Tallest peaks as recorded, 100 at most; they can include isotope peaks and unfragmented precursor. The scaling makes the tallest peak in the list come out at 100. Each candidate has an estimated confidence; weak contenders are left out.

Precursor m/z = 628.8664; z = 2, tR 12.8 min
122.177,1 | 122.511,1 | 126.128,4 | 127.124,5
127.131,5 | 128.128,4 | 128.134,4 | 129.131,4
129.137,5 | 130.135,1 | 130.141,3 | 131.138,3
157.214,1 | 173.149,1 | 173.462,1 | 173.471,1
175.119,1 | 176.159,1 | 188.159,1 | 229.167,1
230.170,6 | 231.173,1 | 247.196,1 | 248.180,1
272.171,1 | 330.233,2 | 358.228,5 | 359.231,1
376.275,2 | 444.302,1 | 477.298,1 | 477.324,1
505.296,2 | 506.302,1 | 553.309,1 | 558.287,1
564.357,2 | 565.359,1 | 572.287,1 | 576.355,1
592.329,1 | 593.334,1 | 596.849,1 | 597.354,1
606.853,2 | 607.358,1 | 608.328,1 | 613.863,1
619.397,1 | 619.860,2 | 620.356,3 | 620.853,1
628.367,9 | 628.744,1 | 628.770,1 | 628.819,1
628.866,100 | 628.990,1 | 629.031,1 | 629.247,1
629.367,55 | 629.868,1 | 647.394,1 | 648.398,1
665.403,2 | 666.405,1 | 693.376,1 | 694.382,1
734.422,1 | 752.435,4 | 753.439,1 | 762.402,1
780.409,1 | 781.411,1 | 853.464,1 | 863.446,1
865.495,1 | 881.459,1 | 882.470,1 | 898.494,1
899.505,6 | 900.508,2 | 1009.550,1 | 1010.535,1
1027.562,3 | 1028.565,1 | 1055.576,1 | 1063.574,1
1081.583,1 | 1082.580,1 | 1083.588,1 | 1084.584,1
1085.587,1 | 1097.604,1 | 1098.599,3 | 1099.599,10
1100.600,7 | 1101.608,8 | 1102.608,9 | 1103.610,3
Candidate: (tmt)-QFSTSTK(tmt) (confidence 99%)
Calculated monoisotopic mass: 1255.7178 Da
Error: +0.4 ppm
Explained intensity: 59%
Observed mass: 1255.718 Da
Marked peaks: 376.28 (y1 +K(tmt)), 477.32 (y2 +T), 564.36 (y3 +S), 665.40 (y4 +T), 752.44 (y5 +S), 899.51 (y6 +F), 358.23 (b1 +(tmt)-Q), 505.30 (b2 +F), 592.33 (b3 +S), 693.38 (b4 +T), 780.41 (b5 +S), 881.46 (b6 +T), 647.39 (y4-H2O), 734.42 (y5-H2O), 762.40 (b5-H2O), 863.45 (b6-H2O), 330.23 (a1), 477.30 (a2), 853.46 (a6), 619.86 (precursor-H2O++), 620.36 (precursor-NH3++), 628.87 (precursor++), 230.17 (intact tag), 126.13 (reporter ion), 127.12 (reporter ion), 127.13 (reporter ion), 128.13 (reporter ion), 128.13 (reporter ion), 129.13 (reporter ion), 129.14 (reporter ion), 130.14 (reporter ion), 130.14 (reporter ion), 131.14 (reporter ion), 231.17 (intact tag 13C), 359.23 (b1 13C), 506.30 (b2 13C), 565.36 (y3 13C), 593.33 (b3 13C), 620.85 (precursor-NH3++ 13C), 648.40 (y4-H2O 13C), 666.41 (y4 13C), 694.38 (b4 13C), 753.44 (y5 13C), 781.41 (b5 13C), 882.47 (b6 13C), 900.51 (y6 13C)

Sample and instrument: The sample was taken from Thermochaetoides thermophila. Recorded for this sample: strain: CGMCC 3.17990; material: mycelium; medium: CCM medium; time: 3 days growth; temperature: 30, 50 and 55 °C mixed in one TMT set; fraction: 15. Protease used: trypsin. Peptides were fragmented with HCD and the spectra were recorded on Q Exactive Plus.